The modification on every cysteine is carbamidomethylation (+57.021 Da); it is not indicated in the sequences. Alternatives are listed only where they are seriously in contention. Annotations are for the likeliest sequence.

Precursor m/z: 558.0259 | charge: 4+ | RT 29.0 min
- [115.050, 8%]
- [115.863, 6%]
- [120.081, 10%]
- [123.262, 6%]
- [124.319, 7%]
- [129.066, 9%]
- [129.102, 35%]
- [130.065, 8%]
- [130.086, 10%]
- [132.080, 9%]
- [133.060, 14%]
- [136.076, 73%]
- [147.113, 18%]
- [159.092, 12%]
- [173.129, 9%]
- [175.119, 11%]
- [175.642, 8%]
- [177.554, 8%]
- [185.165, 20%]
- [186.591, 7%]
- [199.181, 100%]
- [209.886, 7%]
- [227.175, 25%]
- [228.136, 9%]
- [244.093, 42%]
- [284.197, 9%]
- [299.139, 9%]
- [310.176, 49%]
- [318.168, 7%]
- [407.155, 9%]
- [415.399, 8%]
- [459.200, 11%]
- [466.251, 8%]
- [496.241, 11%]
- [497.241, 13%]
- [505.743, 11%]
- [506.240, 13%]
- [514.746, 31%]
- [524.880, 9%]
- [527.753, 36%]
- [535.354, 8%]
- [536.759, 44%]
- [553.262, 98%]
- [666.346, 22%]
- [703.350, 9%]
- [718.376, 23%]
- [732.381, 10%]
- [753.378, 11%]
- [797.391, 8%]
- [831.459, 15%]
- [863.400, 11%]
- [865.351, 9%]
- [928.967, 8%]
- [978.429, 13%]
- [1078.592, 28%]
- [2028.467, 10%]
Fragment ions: {"y1+": 147.11, "y2+": 310.18, "y4+": 496.24, "y5+": 553.26, "y6+": 666.35, "y7+": 753.38, "b2+": 227.18, "y1-H2O+": 129.10, "y1-NH3+": 130.09, "a2+": 199.18, "internal GG": 115.05, "internal LGG": 228.14, "internal DQ": 244.09, "internal DQY": 407.16, "internal YGTH": 459.20, "Imm-Y": 136.08}
Likeliest peptide: LIDQYGTHYLQSGSLGGEYK (fairly confident)
PTMs: none; Share of listed intensity explained: 52%; Bonds covered: 7 of 19; Observed mass: 2228.074 Da

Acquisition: The protease used was trypsin. Source instrument: Q Exactive.